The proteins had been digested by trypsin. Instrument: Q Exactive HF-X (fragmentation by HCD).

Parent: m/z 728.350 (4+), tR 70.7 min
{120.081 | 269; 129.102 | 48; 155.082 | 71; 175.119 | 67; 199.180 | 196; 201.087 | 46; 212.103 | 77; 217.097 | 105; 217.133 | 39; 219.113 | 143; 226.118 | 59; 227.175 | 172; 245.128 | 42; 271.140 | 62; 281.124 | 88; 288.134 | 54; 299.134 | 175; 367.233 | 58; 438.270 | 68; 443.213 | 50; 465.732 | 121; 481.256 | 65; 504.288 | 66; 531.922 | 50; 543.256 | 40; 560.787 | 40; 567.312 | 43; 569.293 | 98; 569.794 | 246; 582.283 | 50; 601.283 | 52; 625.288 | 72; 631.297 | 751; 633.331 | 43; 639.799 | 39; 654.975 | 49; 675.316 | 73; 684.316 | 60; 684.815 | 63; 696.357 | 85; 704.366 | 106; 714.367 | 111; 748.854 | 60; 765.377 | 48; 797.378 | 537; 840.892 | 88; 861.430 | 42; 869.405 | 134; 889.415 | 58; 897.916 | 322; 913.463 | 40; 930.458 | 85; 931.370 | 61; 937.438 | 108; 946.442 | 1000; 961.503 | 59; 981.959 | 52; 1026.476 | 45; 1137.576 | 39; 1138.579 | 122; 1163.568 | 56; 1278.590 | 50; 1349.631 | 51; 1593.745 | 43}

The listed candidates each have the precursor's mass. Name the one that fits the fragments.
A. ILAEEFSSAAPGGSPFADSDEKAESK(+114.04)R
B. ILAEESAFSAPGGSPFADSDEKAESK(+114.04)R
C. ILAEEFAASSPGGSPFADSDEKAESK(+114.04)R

ILAEESAFSAPGGSPFADSDEKAESK(+114.04)R, choice B.

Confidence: high
Identified fragments:
- y(1)+, 175.119
- y(3)+, 504.288
- y(4)+, 633.331
- y(5)+, 704.366
- y(7)+, 961.503
- y(7)++, 481.256
- y(9)+, 1163.568
- y(9)++, 582.283
- y(10)+, 1278.590
- y(10)++, 639.799
- y(11)+, 1349.631
- y(11)++, 675.316
- y(12)++, 748.854
- y(13)+, 1593.745
- y(13)++, 797.378
- y(13)+++, 531.922
- y(14)++, 840.892
- y(15)++, 869.405
- y(16)++, 897.916
- y(17)++, 946.442
- y(17)+++, 631.297
- y(18)++, 981.959
- y(18)+++, 654.975
- b(2)+, 227.175
- b(7)+, 714.367
- b(8)+, 861.430
- y(17)-H2O++, 937.438
- b(7)-H2O+, 696.357
- b(9)-H2O+, 930.458
- a(2)+, 199.180
- internal PG, 155.082
- internal AE, 201.087
- internal PGG, 212.103
- internal PF-CO, 217.133
- internal AF, 219.113
- internal APG, 226.118
- internal PF, 245.128
- internal PGGS, 299.134
- internal LAEE, 443.213
- internal PGGSPF, 543.256
- Imm-F, 120.081